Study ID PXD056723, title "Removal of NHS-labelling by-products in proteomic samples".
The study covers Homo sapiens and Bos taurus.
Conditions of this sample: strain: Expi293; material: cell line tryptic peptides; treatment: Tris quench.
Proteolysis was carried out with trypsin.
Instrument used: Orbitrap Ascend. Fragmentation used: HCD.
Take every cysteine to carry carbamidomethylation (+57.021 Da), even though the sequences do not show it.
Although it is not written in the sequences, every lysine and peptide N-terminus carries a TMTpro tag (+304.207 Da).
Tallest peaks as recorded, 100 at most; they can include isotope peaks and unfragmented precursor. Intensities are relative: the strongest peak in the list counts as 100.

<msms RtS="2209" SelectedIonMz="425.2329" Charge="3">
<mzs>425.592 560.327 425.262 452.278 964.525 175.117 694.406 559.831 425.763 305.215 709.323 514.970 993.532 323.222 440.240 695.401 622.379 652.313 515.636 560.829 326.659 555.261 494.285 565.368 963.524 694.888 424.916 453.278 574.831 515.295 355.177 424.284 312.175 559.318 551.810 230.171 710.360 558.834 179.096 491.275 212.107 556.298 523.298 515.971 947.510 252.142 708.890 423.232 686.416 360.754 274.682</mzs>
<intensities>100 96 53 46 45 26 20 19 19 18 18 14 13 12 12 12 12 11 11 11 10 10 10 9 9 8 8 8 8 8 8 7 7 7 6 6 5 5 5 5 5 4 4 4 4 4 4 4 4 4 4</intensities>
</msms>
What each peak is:
ion	m/z
y1+	175.117
y3-NH3++	212.107
whole tag	305.215
y2+	312.175
y5++	326.659
y6++	355.177
y3+	440.240
b1+	452.278
b1+ isotope	453.278
y4+	555.261
b2+	565.368
b3+	622.379
y5+	652.313
y6+	709.323
Proposed sequence: FIGPDQHR
Conf.: 99%
Mods: only the fixed ones
Precursor mass error: -10.3 ppm
Order not fixed by the main ion series: none